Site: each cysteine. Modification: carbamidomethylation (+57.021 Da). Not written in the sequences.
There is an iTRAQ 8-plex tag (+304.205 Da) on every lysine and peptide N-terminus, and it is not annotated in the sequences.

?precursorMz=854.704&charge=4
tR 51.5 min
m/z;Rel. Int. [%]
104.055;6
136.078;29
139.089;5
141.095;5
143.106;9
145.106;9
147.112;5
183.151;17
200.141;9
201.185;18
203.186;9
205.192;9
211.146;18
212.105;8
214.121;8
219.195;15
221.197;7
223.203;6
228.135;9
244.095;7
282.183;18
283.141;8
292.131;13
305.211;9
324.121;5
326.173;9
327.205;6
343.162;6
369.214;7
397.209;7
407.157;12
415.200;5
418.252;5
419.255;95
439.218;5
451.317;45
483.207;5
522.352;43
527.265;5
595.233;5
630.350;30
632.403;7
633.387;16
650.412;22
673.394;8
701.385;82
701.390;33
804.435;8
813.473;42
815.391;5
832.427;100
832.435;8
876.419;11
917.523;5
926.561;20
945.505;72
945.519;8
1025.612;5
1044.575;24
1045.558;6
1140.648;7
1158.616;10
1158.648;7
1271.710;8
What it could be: {"NPNAMLVNLEDPLASTYQDVLYQAK": 0.99}
Monoisotopic mass: 3414.7955 Da; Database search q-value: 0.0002; Protein: IQ motif containing GTPase activating protein 1 (IQGAP1, A0ABI7Y4J9); Observed mass: 3414.787 Da; Stretches of unproven order: P2-N3, E10-Q18
Peaks accounted for:
* 104.055 = immonium M
* 136.078 = immonium Y
* 200.141 = int. NL-28
* 228.135 = int. NL
* 282.183 = int. PLA
* 283.141 = int. PNA
* 305.211 = intact tag
* 343.162 = int. QDV
* 369.214 = int. PLAS
* 397.209 = int. DPLA
* 407.157 = int. YQD
* 419.255 = b1
* 451.317 = y1
* 522.352 = y2
* 527.265 = int. PNAML
* 630.350 = b3
* 632.403 = y3-18
* 633.387 = y3-17
* 650.412 = y3
* 673.394 = a4
* 701.390 = b4
* 804.435 = a5
* 813.473 = y4
* 815.391 = b5-17
* 832.427 = b5
* 926.561 = y5
* 945.519 = b6
* 1025.612 = y6
* 1044.575 = b7
* 1140.648 = y7
* 1158.616 = b8
* 1271.710 = b9

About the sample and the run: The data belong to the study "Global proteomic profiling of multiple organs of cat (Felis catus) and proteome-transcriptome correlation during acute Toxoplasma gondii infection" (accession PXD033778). The analysed material came from Felis catus. Conditions of this sample: time: 7 days post-infection. Protein cleavage by trypsin. The experiment used TripleTOF 5600 as its mass spectrometer.